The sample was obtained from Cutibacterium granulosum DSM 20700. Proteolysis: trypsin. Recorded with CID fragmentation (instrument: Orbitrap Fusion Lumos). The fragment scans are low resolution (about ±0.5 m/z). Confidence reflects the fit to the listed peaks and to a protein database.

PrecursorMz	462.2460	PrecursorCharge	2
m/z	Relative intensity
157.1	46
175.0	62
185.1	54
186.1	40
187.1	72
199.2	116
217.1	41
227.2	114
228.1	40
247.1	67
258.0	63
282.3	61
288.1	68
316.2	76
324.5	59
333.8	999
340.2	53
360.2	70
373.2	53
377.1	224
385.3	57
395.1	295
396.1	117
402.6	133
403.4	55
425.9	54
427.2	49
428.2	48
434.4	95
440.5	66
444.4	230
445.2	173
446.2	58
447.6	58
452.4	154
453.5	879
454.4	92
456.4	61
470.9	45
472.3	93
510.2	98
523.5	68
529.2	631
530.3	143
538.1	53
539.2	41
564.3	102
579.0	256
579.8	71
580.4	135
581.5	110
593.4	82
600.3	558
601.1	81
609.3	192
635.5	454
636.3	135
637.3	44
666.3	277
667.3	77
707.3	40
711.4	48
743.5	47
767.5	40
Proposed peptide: AWHGSLPR - 99%
Modifications: none
Elemental formula: C42H62N14O10
Calculated monoisotopic mass: 922.4773 Da
Precursor error: +0.1 ppm
Share of listed intensity explained: 43%
Cleavages seen: 5 of 7
Observed mass: 922.477 Da
Specificity: one end was not made by the enzyme
Labelled peaks:
ion	m/z
y1-H2O	157.1
y1	175.0
b2	258.0
y6^2+	333.8
b3-H2O	377.1
y3	385.3
b3	395.1
p-H2O^2+	453.5
y4	472.3
y5	529.2
y5 13C	530.3
y6	666.3
y6 13C	667.3